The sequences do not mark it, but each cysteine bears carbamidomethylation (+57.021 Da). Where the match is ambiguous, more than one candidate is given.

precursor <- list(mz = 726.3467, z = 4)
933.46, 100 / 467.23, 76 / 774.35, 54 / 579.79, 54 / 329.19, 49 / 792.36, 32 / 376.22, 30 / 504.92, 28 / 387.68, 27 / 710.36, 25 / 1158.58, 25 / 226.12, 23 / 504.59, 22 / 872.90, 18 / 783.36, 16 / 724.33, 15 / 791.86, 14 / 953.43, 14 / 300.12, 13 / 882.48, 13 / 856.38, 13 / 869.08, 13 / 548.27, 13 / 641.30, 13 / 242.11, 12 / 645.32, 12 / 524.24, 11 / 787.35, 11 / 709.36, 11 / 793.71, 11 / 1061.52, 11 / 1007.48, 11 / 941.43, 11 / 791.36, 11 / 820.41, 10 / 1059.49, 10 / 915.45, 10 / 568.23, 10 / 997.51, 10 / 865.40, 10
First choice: GPSGPQGPGGPP(+15.99)GP(+15.99)KGNSGEPGAP(+15.99)GSKGDTGAK (long shot)
Labelled peaks: 376.22 (y4) | 548.27 (y6) | 820.41 (y9) | 933.46 (y10) | 467.23 (y10++) | 1061.52 (y12) | 1158.58 (y13) | 579.79 (y13++) | 1007.48 (y22++) | 793.71 (y27+++) | 242.11 (b3) | 524.24 (b6) | 792.36 (b10) | 1059.49 (b13) | 872.90 (b20++) | 915.45 (y10-H2O) | 774.35 (b10-H2O) | 941.43 (b22-NH3++) | 226.12 (int. PQ)

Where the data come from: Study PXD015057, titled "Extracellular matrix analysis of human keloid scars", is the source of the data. Biological source: Homo sapiens. Sample details: material: dermis (de-epithelialized skin); extract: 4 M guanidine hydrochloride (integral ECM fraction). The protease used was trypsin. Acquisition instrument: Q Exactive.